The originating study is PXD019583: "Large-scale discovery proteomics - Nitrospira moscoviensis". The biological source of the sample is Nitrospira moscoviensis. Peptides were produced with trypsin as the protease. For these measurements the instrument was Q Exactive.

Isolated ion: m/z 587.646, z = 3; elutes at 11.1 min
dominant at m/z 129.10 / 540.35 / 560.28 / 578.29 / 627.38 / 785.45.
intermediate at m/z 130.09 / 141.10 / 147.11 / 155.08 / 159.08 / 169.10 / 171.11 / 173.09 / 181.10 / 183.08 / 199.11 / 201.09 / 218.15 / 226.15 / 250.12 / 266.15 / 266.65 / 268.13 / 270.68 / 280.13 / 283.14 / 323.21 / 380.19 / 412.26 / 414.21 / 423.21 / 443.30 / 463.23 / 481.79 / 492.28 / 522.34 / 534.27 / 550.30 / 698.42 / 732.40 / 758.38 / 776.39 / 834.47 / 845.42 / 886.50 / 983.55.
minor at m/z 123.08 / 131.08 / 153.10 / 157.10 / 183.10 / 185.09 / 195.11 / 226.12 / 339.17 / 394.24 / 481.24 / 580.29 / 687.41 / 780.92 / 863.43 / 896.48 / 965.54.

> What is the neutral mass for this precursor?
It comes to 1759.916 Da, via (m/z − 1.00728) × 3.

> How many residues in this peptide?
19 residues in total.

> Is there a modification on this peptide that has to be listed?
No, there is none to report.

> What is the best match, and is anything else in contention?
EAPPAGGPTPTSASPPKAK
How sure: 0.99

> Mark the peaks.
y(1) +K (147.11) | y(2) +A (218.15) | y(4) +PK (443.30) | y(5) +P (540.35) | y(5)^2 (270.68) | y(6) +S (627.38) | y(7) +A (698.42) | y(8) +S (785.45) | y(9) +T (886.50) | y(10) +P (983.55) | y(10)^2 (492.28) | y(16)^2 (732.40) | y(17)^2 +P (780.92) | b(2) +EA (201.09) | y(1)-18 (129.10) | y(1)-17 (130.09) | y(10)-18 (965.54) | b(2)-18 (183.08) | b(3)-18 (280.13) | a(2) (173.09) | int SA-28 (131.08) | int AP-28 (141.10) | int GP (155.08) | int SP-28 (157.10) | int SA (159.08) | int AP (169.10) | int PT-28 (171.11) | int PT-18 (181.10) | int SP (185.09) | int PP (195.11) | int PT (199.11) | int PAG (226.12) | int PK (226.15) | int APP (266.15) | int PAGG (283.14) | int PPK (323.21) | int PPAGG (380.19) | int PPKA (394.24) | int PAGGPT (481.24)